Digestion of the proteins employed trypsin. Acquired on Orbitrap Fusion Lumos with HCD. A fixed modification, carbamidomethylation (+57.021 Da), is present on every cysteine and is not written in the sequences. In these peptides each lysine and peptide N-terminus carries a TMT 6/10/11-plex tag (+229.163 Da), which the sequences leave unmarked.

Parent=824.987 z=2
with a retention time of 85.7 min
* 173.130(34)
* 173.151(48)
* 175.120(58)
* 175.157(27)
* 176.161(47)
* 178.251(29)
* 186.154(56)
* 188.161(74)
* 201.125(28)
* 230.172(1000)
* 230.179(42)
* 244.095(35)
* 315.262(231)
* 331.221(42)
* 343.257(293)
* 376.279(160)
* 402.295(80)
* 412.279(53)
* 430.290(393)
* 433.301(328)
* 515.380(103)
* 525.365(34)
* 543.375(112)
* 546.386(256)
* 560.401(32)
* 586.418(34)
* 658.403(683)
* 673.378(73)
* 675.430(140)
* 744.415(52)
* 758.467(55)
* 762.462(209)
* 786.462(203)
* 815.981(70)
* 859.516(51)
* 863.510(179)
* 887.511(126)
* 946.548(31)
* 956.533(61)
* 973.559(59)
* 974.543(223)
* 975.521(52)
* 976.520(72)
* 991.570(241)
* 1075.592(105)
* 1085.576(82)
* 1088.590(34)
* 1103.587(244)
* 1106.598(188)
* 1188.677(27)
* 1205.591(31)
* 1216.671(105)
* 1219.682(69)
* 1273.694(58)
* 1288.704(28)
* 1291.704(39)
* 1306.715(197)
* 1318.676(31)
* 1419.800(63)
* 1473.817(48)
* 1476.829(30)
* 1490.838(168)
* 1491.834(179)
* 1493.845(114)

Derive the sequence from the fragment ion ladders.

The neutral mass is 1647.959 Da for the 2+ precursor at m/z 824.987.

y series, read from the C-terminus, starting from water plus a proton (19.018):
y1 376.279: +357.261 = K(+229.16)
y2 433.301: +57.022 = G
y3 546.386: +113.085 = L/I
y4 675.430: +129.044 = E
y5 762.462: +87.032 = S
y6 863.510: +101.048 = T
y7 991.570: +128.060 = Q
y8 1106.598: +115.028 = D
y9 1219.682: +113.084 = L/I
y10 1306.715: +87.033 = S
Gap between the last y ion and the whole peptide (MH+): 342.25 = L/I with the terminal +229.16

b ions in order from the N-terminus, measured from a proton (1.007):
b1 343.257: +342.250 = L/I with the terminal +229.16
b2 430.290: +87.033 = S
b3 543.375: +113.085 = L/I
b4 658.403: +115.028 = D
b5 786.462: +128.059 = Q
b6 887.511: +101.049 = T
b7 974.543: +87.032 = S
b8 1103.587: +129.044 = E
b9 1216.671: +113.084 = L/I
b10 1273.694: +57.023 = G
From: last b ion; to: whole peptide (MH+ - H2O); difference: 357.26 = K(+229.16)

The matched sequence, LSIDQTSELGK, has a theoretical mass of 1647.945 Da. The mass differences alone cannot distinguish L from I.

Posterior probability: 99%
Ion assignments: y1 at 376.279 | y2 at 433.301 | y3 at 546.386 | y4 at 675.430 | y5 at 762.462 | y6 at 863.510 | y7 at 991.570 | y8 at 1106.598 | y9 at 1219.682 | y10 at 1306.715 | b1 at 343.257 | b2 at 430.290 | b3 at 543.375 | b4 at 658.403 | b5 at 786.462 | b6 at 887.511 | b7 at 974.543 | b8 at 1103.587 | b9 at 1216.671 | b10 at 1273.694 | y7-H2O at 973.559 | y8-H2O at 1088.590 | y10-H2O at 1288.704 | b2-H2O at 412.279 | b3-H2O at 525.365 | b7-H2O at 956.533 | b8-H2O at 1085.576 | a1 at 315.262 | a2 at 402.295 | a3 at 515.380 | a5 at 758.467 | a6 at 859.516 | a7 at 946.548 | a8 at 1075.592 | a9 at 1188.677 | prec-H2O++ at 815.981 | internal SI-CO at 173.130 | internal SI at 201.125 | internal DQ at 244.095 | tag ion at 230.172